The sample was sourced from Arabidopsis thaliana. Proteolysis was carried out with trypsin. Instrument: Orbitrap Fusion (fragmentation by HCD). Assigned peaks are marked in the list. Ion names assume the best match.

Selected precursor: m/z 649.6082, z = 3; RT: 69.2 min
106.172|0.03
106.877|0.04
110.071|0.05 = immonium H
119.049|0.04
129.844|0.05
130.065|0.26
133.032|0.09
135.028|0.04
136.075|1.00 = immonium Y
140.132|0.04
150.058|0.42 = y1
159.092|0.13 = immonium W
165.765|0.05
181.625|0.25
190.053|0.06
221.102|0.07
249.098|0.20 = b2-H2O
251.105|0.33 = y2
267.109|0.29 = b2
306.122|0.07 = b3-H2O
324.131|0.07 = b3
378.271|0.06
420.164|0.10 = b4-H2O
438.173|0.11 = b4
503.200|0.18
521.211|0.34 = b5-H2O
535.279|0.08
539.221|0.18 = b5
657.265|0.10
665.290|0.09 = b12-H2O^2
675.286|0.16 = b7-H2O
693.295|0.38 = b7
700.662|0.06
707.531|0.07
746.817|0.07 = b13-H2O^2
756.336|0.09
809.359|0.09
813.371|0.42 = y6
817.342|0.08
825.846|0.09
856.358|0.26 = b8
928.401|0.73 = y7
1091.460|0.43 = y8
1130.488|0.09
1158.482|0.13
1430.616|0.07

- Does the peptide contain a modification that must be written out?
  No, there is none to report.

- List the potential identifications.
  EHGNTPGYYDGRYWTM 0.99